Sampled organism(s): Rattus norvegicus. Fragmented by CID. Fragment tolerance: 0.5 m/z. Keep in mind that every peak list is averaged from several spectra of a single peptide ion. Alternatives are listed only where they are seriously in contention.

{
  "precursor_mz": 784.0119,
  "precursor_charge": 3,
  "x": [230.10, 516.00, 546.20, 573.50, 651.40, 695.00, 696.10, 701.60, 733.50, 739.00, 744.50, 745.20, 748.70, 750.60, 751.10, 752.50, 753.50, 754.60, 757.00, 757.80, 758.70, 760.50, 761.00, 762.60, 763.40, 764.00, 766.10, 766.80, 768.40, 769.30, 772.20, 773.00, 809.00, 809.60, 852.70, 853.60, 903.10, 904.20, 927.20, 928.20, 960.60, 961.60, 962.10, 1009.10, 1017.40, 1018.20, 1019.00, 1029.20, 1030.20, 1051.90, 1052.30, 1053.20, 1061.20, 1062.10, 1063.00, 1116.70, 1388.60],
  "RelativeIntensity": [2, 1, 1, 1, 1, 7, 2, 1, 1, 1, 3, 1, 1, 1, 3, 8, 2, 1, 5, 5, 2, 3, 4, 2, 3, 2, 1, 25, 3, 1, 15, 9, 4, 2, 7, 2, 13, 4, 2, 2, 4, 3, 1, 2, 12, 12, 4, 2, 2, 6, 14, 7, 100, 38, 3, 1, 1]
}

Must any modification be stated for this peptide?
Yes, this peptide has oxidation on M14.

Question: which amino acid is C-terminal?
Arginine, i.e. R.

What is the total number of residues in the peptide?
Number of residues: 21.

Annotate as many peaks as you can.
m/z 1388.60: y12
m/z 695.00: y12²⁺
m/z 809.00: y14²⁺
m/z 852.70: y15²⁺
m/z 903.10: y16²⁺
m/z 960.60: y17²⁺
m/z 1017.40: y18²⁺
m/z 1061.20: y19²⁺
m/z 230.10: b2
m/z 1051.90: y19-H2O²⁺

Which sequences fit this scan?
{"TQSNDTSLDSGVDM[Oxidation]NEHQLSR": 0.99}

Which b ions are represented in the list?
b2.

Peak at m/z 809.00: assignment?
At m/z 809.00 the ion is y14²⁺, which denotes the last 14 residues (LDSGVDMNEHQLSR), charge 2+.